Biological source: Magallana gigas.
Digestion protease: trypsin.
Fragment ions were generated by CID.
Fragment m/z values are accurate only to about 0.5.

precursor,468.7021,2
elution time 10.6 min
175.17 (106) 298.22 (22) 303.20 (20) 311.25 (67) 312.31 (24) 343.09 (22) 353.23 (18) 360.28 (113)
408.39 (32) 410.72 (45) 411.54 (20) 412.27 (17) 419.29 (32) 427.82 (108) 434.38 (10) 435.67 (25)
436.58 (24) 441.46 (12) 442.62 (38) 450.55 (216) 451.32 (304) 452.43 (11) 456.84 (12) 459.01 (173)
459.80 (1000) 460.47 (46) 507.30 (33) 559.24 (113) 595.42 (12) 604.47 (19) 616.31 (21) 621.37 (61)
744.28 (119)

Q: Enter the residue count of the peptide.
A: The peptide is 7 residues long.

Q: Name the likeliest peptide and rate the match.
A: EWNM[Oxidation]GQR (secure, 99%)

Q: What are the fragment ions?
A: y1+ +R = 175.17, y2+ +Q = 303.20, y3+ +G = 360.28, y4+ +M[Oxidation] = 507.30, y5+ +N = 621.37, y5++ = 311.25, b2-H2O+ = 298.22, b4-H2O+ = 559.24, b5-H2O+ = 616.31, b6-H2O+ = 744.28, prec-H2O++ = 459.80